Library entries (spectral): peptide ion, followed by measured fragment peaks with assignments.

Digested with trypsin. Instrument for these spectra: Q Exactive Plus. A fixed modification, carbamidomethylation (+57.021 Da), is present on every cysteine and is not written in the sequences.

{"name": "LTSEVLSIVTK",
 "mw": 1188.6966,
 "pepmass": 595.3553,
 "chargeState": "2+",
 "peaks": [[84.04, 14, "immonium E-H2O"], [84.08, 22, "immonium K-NH3"], [86.10, 89, "immonium L/I"], [110.07, 9], [120.08, 45], [129.10, 39, "y1-H2O"], [130.09, 12, "y1-NH3"], [136.08, 54], [142.12, 11], [147.11, 52, "y1"], [169.13, 11], [175.12, 8], [187.07, 8], [187.14, 30, "a2"], [197.13, 10, "b2-H2O"], [215.14, 25, "b2"], [217.08, 9], [235.14, 10], [246.18, 32], [248.16, 9, "y2"], [260.20, 42], [316.15, 8, "internal SEV"], [318.14, 62], [336.15, 51], [350.13, 100], [357.07, 10], [407.27, 26], [409.24, 31], [421.20, 18], [449.20, 11], [494.29, 8], [520.80, 8], [547.34, 13, "y5"], [577.33, 9], [611.34, 8], [660.43, 26, "y6"], [759.49, 18, "y7"], [888.53, 9, "y8"], [975.57, 34, "y9"], [1076.61, 8, "y10"]]}
Certainty: high

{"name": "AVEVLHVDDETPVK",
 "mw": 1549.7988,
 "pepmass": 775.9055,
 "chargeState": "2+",
 "peaks": [[110.07, 32, "immonium H"], [120.08, 22], [129.10, 30, "y1-H2O"], [130.09, 19, "y1-NH3"], [136.08, 9], [143.12, 45, "a2"], [147.11, 47, "y1"], [169.10, 10], [169.13, 10], [171.11, 62, "b2"], [201.12, 17], [300.15, 95, "b3"], [343.23, 79, "y3"], [371.23, 17, "a4"], [399.22, 60, "b4"], [444.28, 31, "y4"], [512.31, 19, "b5"], [520.26, 49, "y9 2+"], [573.32, 18, "y5"], [576.80, 21, "y10 2+"], [599.29, 16], [626.33, 17, "y11 2+"], [649.37, 37, "b6"], [690.85, 24, "y12 2+"], [742.35, 10], [748.43, 28, "b7"], [803.38, 38, "y7"], [830.41, 10], [879.41, 16], [891.41, 19], [902.45, 56, "y8"], [978.46, 26], [979.44, 10], [1039.50, 100, "y9"], [1107.50, 30], [1108.52, 9], [1152.59, 51, "y10"], [1190.58, 10, "b11-H2O"], [1208.58, 25, "b11"], [1251.64, 9, "y11"]]}
Certainty: high

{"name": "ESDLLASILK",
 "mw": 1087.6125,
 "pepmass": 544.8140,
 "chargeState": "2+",
 "peaks": [[84.04, 8, "immonium E-H2O"], [84.08, 5, "immonium K-NH3"], [86.10, 100, "immonium L/I"], [88.04, 7, "immonium D"], [101.07, 7], [102.06, 7, "a1"], [120.08, 19], [126.05, 4], [129.10, 9, "y1-H2O"], [130.09, 4, "y1-NH3"], [143.12, 5], [147.11, 10, "y1"], [157.13, 5], [171.08, 7], [181.06, 2], [189.09, 6, "a2"], [199.07, 6, "b2-H2O"], [199.18, 4, "internal LL-CO"], [201.12, 7, "internal SI"], [216.10, 6], [227.17, 2, "internal LL"], [229.12, 3, "internal DL"], [242.19, 2, "y2-H2O"], [254.15, 6, "internal LAS-H2O"], [260.20, 14, "y2"], [272.16, 5, "internal LAS"], [276.13, 7], [296.09, 3], [314.10, 8, "b3-H2O"], [332.11, 7, "b3"], [333.16, 4], [385.24, 6, "internal LLAS"], [399.19, 15], [427.18, 17, "b4-H2O"], [460.31, 12, "y4"], [531.35, 43, "y5"], [540.27, 3, "b5-H2O"], [644.43, 35, "y6"], [757.52, 6, "y7"], [872.55, 10, "y8"]]}
Certainty: high

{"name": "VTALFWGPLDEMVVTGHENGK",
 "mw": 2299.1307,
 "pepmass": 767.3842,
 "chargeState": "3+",
 "peaks": [[173.13, 23, "a2"], [183.11, 54, "b2-H2O"], [201.12, 21, "b2"], [226.12, 50], [227.10, 14], [230.15, 19], [254.15, 100, "b3-H2O"], [272.16, 22, "b3"], [286.17, 21, "internal TAL"], [301.19, 20], [318.18, 17, "y3"], [325.19, 21], [334.15, 10, "internal FW"], [357.25, 20], [376.71, 20], [377.20, 20], [383.19, 18, "internal GPLD"], [398.24, 90], [527.30, 17], [539.29, 16], [641.30, 33, "y6"], [742.34, 65, "y7"], [752.40, 73], [753.39, 69], [763.37, 38, "y14 2+"], [791.88, 67, "y15 2+"], [841.42, 63, "y8"], [852.46, 14], [884.92, 55, "y16 2+"], [908.54, 17], [940.48, 30, "y9"], [958.46, 20, "y17 2+"], [1071.53, 25, "y10"], [1076.58, 22], [1077.58, 36], [1200.57, 20, "y11"], [1253.66, 21], [1254.68, 25], [1315.60, 15, "y12"], [1582.75, 18, "y15"]]}
Certainty: high